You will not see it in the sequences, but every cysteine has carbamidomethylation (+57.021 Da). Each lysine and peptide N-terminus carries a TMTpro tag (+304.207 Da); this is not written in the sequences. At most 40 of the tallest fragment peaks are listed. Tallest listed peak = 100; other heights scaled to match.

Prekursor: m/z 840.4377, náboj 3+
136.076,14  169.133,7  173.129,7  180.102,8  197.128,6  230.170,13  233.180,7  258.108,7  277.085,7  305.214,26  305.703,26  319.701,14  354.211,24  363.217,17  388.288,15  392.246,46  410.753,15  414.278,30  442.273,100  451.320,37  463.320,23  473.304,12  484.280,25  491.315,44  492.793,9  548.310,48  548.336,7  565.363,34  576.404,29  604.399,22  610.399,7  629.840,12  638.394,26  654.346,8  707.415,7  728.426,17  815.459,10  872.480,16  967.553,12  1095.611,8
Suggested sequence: HPVSLEQYLM(+15.99)EGSYNK
Conf.: near certain, 99%
Alternatives: none
Modified residues: oxidation on M10; Elemental formula: C100[13C]14H177N23[15N]4O34S; Monoisotopic mass: 2518.3023 Da; Precursor error: -4.4 ppm; Intensity explained: 67%; Cleavages seen: 11 of 15; Taxon: Rattus norvegicus
Interpreted peaks:
136.076,14 [immonium Y]  169.133,7 [int PV-CO]  173.129,7 [?]  180.102,8 [?]  197.128,6 [int PV]  230.170,13 [?]  233.180,7 [?]  258.108,7 [int EQ]  277.085,7 [int M(+15.99)E]  305.214,26 [cleaved tag]  305.703,26 [?]  319.701,14 [b_3++]  354.211,24 [b_4-H2O++]  363.217,17 [b_4++]  388.288,15 [?]  392.246,46 [?]  410.753,15 [b_5-H2O++]  414.278,30 [a_1]  442.273,100 [b_1]  451.320,37 [y_1]  463.320,23 [?]  473.304,12 [?]  484.280,25 [b_6++]  491.315,44 [?]  492.793,9 [?]  548.310,48 [b_7++]  548.336,7 [y_2-NH3]  565.363,34 [y_2]  576.404,29 [?]  604.399,22 [?]  610.399,7 [a_3]  629.840,12 [b_8++]  638.394,26 [b_3]  654.346,8 [int PVSLEQ]  707.415,7 [b_4-H2O]  728.426,17 [y_3]  815.459,10 [y_4]  872.480,16 [y_5]  967.553,12 [b_6]  1095.611,8 [b_7]

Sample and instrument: Sampled organism(s): Rattus norvegicus. Sample conditions: material: whole brain. Peptides were generated by digestion with trypsin. Instrument and fragmentation method: Orbitrap Fusion, HCD.